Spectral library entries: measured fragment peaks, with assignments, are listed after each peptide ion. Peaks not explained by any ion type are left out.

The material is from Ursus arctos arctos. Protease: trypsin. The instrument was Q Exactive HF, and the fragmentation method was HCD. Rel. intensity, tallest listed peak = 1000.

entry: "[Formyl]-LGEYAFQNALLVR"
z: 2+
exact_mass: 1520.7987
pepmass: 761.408
m_z: [120.081,136.076,142.086,158.093,175.119,187.071,199.108,207.113,235.107,257.161,274.187,276.133,299.172,300.155,310.140,314.145,328.150,350.135,370.246,387.271,412.257,461.216,463.217,473.203,491.214,500.356,544.239,562.251,571.393,668.413,685.436,709.316,796.470,813.495,943.538,960.563,1014.575,1022.459,1031.600,1194.664]
height: [156,338,34,34,417,531,135,49,58,30,192,48,30,141,119,33,1000,26,28,278,22,52,108,75,521,163,47,226,169,30,389,30,102,547,68,995,56,123,738,278]
annotation: ["imm. F","imm. Y","b1","y1-NH3","y1","int. GE","b2","int. YA-CO","int. YA","y2-NH3","y2","int. FQ","int. NAL","a3","b3-H2O","int. QNA","b3","int. GEY","y3-NH3","y3","int. NALL","int. AFQN","a4","b4-H2O","b4","y4","b5-H2O","b5","y5","y6-NH3","y6","b6","y7-NH3","y7","y8-NH3","y8","y9-NH3","b9","y9","y10"]
Match probability: 85%